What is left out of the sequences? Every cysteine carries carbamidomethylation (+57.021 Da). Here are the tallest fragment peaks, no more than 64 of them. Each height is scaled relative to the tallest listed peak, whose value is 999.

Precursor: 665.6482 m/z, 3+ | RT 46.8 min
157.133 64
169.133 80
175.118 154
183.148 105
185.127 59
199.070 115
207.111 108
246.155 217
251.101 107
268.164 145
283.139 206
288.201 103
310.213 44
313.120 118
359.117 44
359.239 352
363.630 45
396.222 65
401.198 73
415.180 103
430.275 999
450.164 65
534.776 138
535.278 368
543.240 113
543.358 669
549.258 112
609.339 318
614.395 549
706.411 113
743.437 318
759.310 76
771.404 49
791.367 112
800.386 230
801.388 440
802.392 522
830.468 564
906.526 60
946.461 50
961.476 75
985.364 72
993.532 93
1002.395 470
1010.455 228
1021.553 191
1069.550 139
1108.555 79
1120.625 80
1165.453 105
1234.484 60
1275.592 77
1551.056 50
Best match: LGEDGATDQDYSEAIALAR
Estimated confidence: almost certain
Lower-ranked matches: none
Monoisotopic mass: 1993.9229 Da
Precursor mass error: -0.1 ppm
Share of listed intensity explained: 54%
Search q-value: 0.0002
Stretches of unproven order: L1-D4, G5-A6, T7-D8
Fragment ions:
157.133 AI-CO internal
175.118 y1
185.127 AI internal
246.155 y2
251.101 YS internal
359.117 DQD internal
359.239 y3
401.198 SEAI internal
415.180 b4
430.275 y4
543.240 b6
543.358 y5
614.395 y6
743.437 y7
759.310 b8
830.468 y8
985.364 b10-NH3
993.532 y9
1002.395 b10
1108.555 y10
1165.453 b11
1234.484 b12-H2O
Probably co-isolated: IPVDSIYSPVLK, charge 2, m/z 665.88; its peaks: b3 310.213, y6 706.411, y8 906.526, y9 1021.553, y10 1120.625

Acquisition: Source species: Mycolicibacterium smegmatis. The sample: material: cells; genotype: CarD-FLAG; treatment: anhydrotetracycline induction; dose: 1 ng/mL anhydrotetracycline; time: stationary phase (24 h); medium: Middlebrook 7H9 with 0.2% glycerol and 0.05% Tween 80; extract: anti-FLAG immunoprecipitation eluate. For digestion, trypsin was used. Instrument and fragmentation method: Orbitrap Fusion Lumos, HCD.